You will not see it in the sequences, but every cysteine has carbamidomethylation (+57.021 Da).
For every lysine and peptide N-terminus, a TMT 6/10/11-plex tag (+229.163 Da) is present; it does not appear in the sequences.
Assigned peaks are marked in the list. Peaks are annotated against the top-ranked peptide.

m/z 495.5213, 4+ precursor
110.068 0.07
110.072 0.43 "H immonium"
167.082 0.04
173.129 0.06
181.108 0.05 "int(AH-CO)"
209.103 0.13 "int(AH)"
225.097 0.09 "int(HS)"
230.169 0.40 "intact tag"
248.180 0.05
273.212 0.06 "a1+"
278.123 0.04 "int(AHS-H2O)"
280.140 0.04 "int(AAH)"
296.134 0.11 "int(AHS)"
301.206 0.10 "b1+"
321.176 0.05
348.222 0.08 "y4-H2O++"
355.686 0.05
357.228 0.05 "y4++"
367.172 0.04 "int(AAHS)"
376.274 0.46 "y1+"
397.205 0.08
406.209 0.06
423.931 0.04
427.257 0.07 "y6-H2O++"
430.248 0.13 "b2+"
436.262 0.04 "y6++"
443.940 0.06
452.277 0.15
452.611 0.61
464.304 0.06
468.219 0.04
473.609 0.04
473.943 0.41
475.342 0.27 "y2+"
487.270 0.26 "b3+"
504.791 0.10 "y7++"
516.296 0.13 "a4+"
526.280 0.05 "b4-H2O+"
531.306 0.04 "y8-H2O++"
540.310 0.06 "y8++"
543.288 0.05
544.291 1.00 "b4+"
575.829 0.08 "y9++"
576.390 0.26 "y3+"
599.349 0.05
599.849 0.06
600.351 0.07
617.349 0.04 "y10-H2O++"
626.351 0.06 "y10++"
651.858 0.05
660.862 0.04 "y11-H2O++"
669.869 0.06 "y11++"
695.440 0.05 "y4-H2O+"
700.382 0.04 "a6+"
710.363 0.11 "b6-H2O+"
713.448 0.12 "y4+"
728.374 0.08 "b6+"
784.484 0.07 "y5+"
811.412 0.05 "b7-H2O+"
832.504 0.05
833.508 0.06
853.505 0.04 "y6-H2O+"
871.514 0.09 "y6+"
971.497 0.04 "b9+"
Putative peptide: AEGGPSTAAHSAHTVK - 0.99
Modifications: only the fixed ones
Calculated mass: 1978.0638 Da
Precursor mass error: -3.9 ppm
Bonds covered: 15 of 15
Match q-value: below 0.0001
Protein: Deubiquitinating protein VCPIP1 (Vcpip1, Q8CDG3)
Protein positions: 854-869
Precursor neutral mass: 1978.056 Da
Residues whose order the peaks leave open: none

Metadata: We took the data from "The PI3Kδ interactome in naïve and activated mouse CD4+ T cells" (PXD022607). The sample was taken from Mus musculus. The proteins underwent trypsin digestion. Mass spectrometer: Q Exactive Plus. Fragmentation method: HCD.